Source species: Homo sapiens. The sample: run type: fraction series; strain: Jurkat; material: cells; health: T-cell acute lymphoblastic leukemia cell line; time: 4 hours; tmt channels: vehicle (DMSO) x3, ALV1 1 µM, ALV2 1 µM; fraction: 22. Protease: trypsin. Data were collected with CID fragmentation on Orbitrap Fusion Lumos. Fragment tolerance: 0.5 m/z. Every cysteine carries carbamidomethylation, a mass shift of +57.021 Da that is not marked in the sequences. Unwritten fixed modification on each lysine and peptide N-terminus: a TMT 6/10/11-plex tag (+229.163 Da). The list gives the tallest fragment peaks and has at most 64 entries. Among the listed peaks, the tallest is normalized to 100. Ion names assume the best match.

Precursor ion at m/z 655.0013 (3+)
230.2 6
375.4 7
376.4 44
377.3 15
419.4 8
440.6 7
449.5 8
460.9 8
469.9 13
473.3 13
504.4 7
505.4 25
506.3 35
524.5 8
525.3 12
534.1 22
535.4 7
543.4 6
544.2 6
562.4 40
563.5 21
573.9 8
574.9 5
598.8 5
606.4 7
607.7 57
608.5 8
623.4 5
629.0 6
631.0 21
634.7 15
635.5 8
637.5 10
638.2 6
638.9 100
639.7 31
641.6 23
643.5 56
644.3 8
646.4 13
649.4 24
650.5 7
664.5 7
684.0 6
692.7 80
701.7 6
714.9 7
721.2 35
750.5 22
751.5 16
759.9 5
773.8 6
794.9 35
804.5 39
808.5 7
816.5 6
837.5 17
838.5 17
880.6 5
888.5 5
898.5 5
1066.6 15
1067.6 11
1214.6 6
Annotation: y1 = 376.4; y2 = 505.4; y3 = 562.4; y4 = 649.4; y5 = 750.5; y6++ = 449.5; b2 = 506.3; b3 = 637.5; b5 = 837.5; b6++ = 469.9; b7 = 1066.6; b7++ = 534.1; b8++ = 607.7; y6-NH3 = 880.6; y7-H2O++ = 504.4; b6-H2O++ = 460.9; b10-H2O++ = 692.7; y1 13C = 377.3; y4 13C = 650.5; b7 13C = 1067.6
Call: Q[Deamidated]FMAETQFTSGEK (0.95)
Modifications: deamidation on Q1
Elemental formula: C81[13C]8H137N17[15N]2O28S
Theoretical neutral mass: 1961.9810 Da
Precursor error: +0.5 ppm
Bond coverage: 10 of 12
Neutral mass: 1961.982 Da
Order not fixed by the main ion series: Q1-F2, A4-E5